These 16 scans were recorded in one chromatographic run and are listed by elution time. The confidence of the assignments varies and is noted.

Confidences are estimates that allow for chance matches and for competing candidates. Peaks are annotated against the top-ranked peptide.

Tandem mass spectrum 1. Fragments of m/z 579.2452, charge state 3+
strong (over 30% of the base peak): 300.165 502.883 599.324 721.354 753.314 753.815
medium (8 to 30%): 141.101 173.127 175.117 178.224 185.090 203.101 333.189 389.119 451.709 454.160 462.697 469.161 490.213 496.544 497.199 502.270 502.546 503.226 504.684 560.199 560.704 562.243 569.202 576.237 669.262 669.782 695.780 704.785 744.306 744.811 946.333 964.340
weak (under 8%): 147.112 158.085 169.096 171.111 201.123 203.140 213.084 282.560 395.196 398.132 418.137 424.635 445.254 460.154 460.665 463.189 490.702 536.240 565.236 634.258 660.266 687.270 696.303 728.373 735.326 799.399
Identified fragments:
141.10,int. PA-CO
169.10,int. PA
175.12,y1
203.10,a2
213.08,b2-H2O
300.17,y6^2
445.25,y4
502.27,y5
502.55,y16^3
502.88,y16^3 13C
576.24,y12^2
599.32,y6
660.27,y14-H2O^2
669.26,y14^2
695.78,y15-H2O^2
704.79,y15^2
728.37,y7
744.31,y16-H2O^2
744.81,y16-NH3^2
753.31,y16^2
753.82,y16^2 13C
799.40,y8
Peptide: ETPAADGDAAAEPGAAQR and a calcium ion in place of two protons (+37.947 Da), position not fixed by the fragments
Reliability: 0.90
Could also be: none

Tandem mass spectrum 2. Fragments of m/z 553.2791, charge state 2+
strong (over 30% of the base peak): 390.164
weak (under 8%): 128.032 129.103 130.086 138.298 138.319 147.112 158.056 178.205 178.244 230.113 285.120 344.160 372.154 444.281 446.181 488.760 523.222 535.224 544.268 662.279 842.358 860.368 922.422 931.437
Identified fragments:
129.10,y1-H2O
130.09,y1-NH3
147.11,y1
444.28,y4
544.27,precursor-H2O^2
662.28,b6
842.36,b8-H2O
860.37,b8
Peptide: EGPLQDPTVK + a sodium ion in place of a proton (+21.982 Da) (site open)
Reliability: 0.40
Could also be: other [0.60]

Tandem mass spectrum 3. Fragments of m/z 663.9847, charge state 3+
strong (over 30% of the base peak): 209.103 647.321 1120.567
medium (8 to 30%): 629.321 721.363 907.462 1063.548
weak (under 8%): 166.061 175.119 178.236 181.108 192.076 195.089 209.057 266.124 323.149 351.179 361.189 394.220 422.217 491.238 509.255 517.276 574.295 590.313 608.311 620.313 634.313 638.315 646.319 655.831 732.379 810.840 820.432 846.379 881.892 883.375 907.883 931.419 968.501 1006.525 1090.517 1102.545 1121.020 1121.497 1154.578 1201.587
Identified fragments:
175.12,y1
422.22,y7-H2O^2
732.38,y6
810.84,y14^2
846.38,y15^2
881.89,y16^2
883.38,b8-NH3
931.42,y17^2
1090.52,y10
Peptide: KVAAETYDGTAELSVEER plus a sodium ion in place of a proton (+21.982 Da), site not determined
Reliability: 0.40
Could also be: other [0.60]

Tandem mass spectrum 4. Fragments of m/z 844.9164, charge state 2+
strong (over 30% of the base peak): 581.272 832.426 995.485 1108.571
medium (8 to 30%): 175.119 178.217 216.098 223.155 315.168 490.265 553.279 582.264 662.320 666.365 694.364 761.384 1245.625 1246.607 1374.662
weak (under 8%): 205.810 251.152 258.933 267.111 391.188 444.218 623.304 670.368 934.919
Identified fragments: -
Peptide: no peptide assigned

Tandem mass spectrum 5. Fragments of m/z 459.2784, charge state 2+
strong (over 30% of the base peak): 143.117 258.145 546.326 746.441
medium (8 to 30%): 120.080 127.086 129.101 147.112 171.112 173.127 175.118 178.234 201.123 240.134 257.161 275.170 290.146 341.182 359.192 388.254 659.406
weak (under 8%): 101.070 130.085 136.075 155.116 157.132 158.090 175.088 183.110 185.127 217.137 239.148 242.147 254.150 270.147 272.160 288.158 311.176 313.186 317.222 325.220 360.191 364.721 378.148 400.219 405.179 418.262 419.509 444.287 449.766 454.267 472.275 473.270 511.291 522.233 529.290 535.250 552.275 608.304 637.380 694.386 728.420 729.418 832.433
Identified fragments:
101.07,imm Q
129.10,y1-H2O
130.09,y1-NH3
143.12,a2
147.11,y1
157.13,int. AI-CO
171.11,b2
173.13,int. LS-CO
185.13,int. AI
201.12,int. LS
240.13,b3-H2O
242.15,int. IQ
254.15,int. LSA-H2O
257.16,y2-H2O
258.15,b3
272.16,int. LSA
275.17,y2
313.19,int. AIQ
359.19,int. SLSA
364.72,y7-H2O^2
388.25,y3
400.22,int. SAIQ
449.77,precursor-H2O^2
511.29,b6-H2O
529.29,b6
546.33,y5
659.41,y6
728.42,y7-H2O
729.42,y7-NH3
746.44,y7
Peptide: GLSLSAIQK picked at isotope +1
Reliability: 0.99
Could also be: none
Modified residues: none
Chemical formula: C40H73N11O13
Monoisotopic mass: 915.5389 Da

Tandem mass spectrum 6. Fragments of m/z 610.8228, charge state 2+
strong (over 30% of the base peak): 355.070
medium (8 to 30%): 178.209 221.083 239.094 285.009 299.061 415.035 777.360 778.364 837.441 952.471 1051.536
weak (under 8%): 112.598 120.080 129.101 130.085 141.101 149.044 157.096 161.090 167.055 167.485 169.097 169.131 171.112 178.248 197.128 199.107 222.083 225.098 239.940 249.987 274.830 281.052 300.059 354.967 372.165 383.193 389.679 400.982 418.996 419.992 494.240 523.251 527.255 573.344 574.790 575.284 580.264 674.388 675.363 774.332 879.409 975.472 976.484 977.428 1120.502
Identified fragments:
141.10,a2
169.10,b2
383.19,b4
573.34,y5
574.79,y10^2
674.39,y6
837.44,y7
952.47,y8
1051.54,y9
Peptide: APVDYTGELVR picked at isotope +1
Reliability: 0.99
Could also be: none
Modified residues: none
Chemical formula: C54H86N14O18
Monoisotopic mass: 1218.6245 Da

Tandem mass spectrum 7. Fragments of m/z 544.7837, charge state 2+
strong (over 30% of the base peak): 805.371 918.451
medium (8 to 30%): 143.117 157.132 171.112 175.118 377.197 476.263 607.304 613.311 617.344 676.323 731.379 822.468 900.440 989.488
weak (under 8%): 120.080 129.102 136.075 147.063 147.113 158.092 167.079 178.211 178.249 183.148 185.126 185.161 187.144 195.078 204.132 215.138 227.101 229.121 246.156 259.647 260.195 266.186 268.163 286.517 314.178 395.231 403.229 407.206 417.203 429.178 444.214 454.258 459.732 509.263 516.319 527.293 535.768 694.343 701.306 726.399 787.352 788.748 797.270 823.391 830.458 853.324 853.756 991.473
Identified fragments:
143.12,a2
157.13,int. AL-CO
158.09,y1-NH3
171.11,b2
175.12,y1
185.13,int. AL
246.16,y2
266.19,b3-H2O
377.20,y3
395.23,b4-H2O
429.18,int. ES(-h2o)MV
459.73,y8^2
476.26,y4
535.77,precursor-H2O^2
607.30,y5
613.31,b6
676.32,y6
787.35,y7-H2O
805.37,y7
900.44,y8-H2O
918.45,y8
989.49,y9
Peptide: VALES(-h2o)MVMAR
Reliability: 0.75
Could also be: VALE(-h2o)SMVMAR [0.15]
These differ only in where the modification sits.

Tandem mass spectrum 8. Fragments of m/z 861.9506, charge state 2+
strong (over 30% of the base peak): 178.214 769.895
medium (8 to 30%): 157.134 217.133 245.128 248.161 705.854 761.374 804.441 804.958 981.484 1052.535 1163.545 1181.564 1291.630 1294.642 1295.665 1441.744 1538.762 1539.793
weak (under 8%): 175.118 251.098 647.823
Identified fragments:
157.13,a2
217.13,int. PF-CO
245.13,int. PF
248.16,y2
647.82,y11^2
761.37,y13-NH3^2
769.90,y13^2
981.48,y8
1052.54,y9
1163.55,y10-H2O
1181.56,y10
1294.64,y11
1441.74,y12
1538.76,y13
Peptide: AIPFLEAPEKLDETK with a sodium ion in place of a proton (+21.982 Da); the site is not settled
Reliability: 0.90
Could also be: none

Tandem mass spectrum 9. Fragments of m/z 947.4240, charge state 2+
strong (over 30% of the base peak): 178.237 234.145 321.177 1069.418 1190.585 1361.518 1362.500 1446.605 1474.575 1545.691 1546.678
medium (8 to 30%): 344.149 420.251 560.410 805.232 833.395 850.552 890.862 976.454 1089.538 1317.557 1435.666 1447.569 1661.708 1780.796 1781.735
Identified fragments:
234.15,y2
321.18,y3
344.15,b3
420.25,y4
976.45,y8
1069.42,b9
1089.54,y9
1190.59,y10
1361.52,b11
1435.67,y12
1446.61,a12
1474.58,b12
Peptide: IDDDNMTLEYELVSSK and a sodium ion in place of a proton (+21.982 Da), position not fixed by the fragments
Reliability: 0.90
Could also be: none

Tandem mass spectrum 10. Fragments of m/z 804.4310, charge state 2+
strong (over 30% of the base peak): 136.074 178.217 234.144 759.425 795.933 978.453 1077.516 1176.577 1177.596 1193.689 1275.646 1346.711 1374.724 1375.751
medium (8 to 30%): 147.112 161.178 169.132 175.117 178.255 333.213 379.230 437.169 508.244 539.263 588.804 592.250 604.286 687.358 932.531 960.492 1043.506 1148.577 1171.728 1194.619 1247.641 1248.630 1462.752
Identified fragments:
147.11,y1
234.14,y2
333.21,y3
978.45,b9
1077.52,b10
1148.58,a11
1176.58,b11
1193.69,y11
1275.65,b12
1346.71,a13
1374.72,b13
Peptide: EGLDPETTLVVVVSK + a sodium ion in place of a proton (+21.982 Da) (site open)
Reliability: 0.90
Could also be: none

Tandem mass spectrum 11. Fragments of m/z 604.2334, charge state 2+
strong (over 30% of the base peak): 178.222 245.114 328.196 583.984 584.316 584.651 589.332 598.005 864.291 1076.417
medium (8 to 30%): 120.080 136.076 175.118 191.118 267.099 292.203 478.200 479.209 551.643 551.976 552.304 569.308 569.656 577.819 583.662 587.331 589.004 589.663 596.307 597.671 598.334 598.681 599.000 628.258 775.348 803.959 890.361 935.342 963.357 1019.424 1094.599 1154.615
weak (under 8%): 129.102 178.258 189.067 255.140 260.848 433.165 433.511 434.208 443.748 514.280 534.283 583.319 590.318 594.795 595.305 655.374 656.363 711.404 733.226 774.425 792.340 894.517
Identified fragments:
120.08,imm F
189.07,b2
245.11,y2
628.26,y5
864.29,b7
890.36,y7
963.36,b8
1076.42,y9
Peptide: MGEDFFDVPE and a sodium ion in place of a proton (+21.982 Da), position not fixed by the fragments
Reliability: 0.90
Could also be: none

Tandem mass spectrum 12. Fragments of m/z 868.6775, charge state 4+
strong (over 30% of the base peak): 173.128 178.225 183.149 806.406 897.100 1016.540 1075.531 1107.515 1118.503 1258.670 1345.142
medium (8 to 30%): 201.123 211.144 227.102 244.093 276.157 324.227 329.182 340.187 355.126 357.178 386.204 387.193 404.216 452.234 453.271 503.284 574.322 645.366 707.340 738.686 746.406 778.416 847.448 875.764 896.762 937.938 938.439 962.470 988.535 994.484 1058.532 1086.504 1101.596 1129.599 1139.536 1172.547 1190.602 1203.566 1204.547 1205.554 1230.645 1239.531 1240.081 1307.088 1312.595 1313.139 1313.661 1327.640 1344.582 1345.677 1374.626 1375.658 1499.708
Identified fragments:
173.13,a2
183.15,int. PI-CO
201.12,b2
211.14,int. PI
227.10,int. EP
276.16,y2
324.23,int. PII
329.18,b3
340.19,int. IEP
357.18,int. VQE
386.20,y3-H2O
387.19,y3-NH3
404.22,y3
453.27,int. PIIE
503.28,y4
574.32,y5
645.37,y6
707.34,b7
738.69,y20^3
746.41,y7
778.42,a8
806.41,b8
847.45,y8
937.94,y17^2
938.44,y17^2 13C
962.47,y9
994.48,y18^2
1016.54,b10
1058.53,y10-NH3
1107.52,y20^2
1190.60,y11
1258.67,b12
1313.14,b24^2
1327.64,y12
1499.71,y14
Peptide: TVQDAGLVPIIEPEILM(ox)DGDHDIDTTAAVQEK, carrying a sodium ion in place of a proton (+21.982 Da) at an undetermined site
Reliability: 0.90
Could also be: none

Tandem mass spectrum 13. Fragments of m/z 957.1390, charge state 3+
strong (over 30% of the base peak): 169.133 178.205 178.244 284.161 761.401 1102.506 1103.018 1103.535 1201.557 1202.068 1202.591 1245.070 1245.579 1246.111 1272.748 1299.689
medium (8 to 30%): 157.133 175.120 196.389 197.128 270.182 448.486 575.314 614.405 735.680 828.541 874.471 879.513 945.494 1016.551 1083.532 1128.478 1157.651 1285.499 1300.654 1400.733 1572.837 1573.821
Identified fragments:
157.13,a2
175.12,y1
284.16,int. PVS
575.31,y5
761.40,y6
874.47,y7
1016.55,y9
1102.51,y22^2
1201.56,y24^2
1202.07,y24^2 13C
1245.07,y25^2
1245.58,y25^2 13C
1299.69,y12
1400.73,y13
Peptide: ALPVSPTPPEGGTAGDTPGEAALWAELSR with a sodium ion in place of a proton (+21.982 Da) (unlocalised)
Reliability: 0.40
Could also be: other [0.60]

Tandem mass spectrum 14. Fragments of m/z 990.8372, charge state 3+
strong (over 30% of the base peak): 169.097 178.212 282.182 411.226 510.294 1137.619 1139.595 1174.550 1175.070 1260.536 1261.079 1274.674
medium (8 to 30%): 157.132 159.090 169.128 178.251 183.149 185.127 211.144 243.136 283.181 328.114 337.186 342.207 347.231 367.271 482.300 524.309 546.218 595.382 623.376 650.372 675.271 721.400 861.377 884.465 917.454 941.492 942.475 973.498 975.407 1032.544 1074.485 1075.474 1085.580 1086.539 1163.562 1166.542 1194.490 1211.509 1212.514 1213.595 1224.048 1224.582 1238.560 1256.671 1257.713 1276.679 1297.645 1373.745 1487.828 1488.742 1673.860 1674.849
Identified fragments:
159.09,imm W
183.15,a2
211.14,b2
282.18,b3
328.11,int. PDD
347.23,y3
411.23,int. PAVE(me)
510.29,int. PAVE(me)V
524.31,b5
546.22,int. PDDFA
595.38,a6
623.38,b6
650.37,y6
721.40,y7
884.47,y8
917.45,b16^2
941.49,y9
1137.62,y11
1174.55,y21^2
1256.67,y12-H2O
1274.67,y12
1297.65,b12
1373.75,y13
1673.86,y15
Peptide: IPAVE(me)VPDDFAEWNVHPVGYATTTSIK
Reliability: 0.85
Could also be: other [0.15]
Modified residues: methylation on E5
Chemical formula: C137H204N32O42
Monoisotopic mass: 2969.4811 Da
Error: +2.9 ppm

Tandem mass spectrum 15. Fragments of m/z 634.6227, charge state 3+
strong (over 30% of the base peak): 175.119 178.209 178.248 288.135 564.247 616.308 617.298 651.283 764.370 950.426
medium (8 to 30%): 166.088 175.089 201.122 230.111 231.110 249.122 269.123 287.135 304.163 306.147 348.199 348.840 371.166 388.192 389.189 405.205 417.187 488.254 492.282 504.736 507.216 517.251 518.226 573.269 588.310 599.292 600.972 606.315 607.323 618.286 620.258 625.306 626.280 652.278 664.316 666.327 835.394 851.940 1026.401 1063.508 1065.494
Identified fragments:
175.09,a2
175.12,y1
287.14,y2-NH3
304.16,y2
564.25,y4
573.27,y10-NH3^2
651.28,y5
764.37,y6
835.39,y7
950.43,b9
1063.51,y9
Peptide: AMEFSGDVIDALSMEER picked at isotope +2
Reliability: 0.99
Could also be: none
Modified residues: none
Chemical formula: C79H126N20O30S2
Monoisotopic mass: 1898.8390 Da

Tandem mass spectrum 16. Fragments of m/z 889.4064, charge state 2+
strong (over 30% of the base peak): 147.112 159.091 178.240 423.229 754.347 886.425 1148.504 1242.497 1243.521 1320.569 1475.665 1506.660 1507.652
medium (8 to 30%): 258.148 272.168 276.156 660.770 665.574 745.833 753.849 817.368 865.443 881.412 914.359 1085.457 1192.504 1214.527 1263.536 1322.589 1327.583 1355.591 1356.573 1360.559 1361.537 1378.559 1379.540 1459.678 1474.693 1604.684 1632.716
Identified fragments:
147.11,y1
159.09,imm W
258.15,y2-H2O
276.16,y2
423.23,y3
886.43,y7
1148.50,y9
1242.50,b11
1263.54,y10
1320.57,y11
1327.58,a12
1355.59,b12
1506.66,y12
1507.65,y12 13C
Peptide: SAIWGDFDAQEIFEK plus a sodium ion in place of a proton (+21.982 Da), site not determined
Reliability: 0.90
Could also be: none

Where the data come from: The material is from Pyropia haitanensis. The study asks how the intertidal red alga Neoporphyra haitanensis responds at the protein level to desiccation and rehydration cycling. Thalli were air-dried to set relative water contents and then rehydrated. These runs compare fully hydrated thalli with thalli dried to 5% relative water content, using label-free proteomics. Freeze-dried thalli lysed in SDT buffer, acetone-precipitated, trypsin-digested, desalted; peptides fractionated and analysed by nano-LC (Easy-nLC 1200, PepMap C18) MS/MS on an Orbitrap Fusion Lumos; label-free quantification. Proteolytic enzyme: trypsin. The measurements used Orbitrap Fusion Lumos as the mass spectrometer and HCD for fragmentation.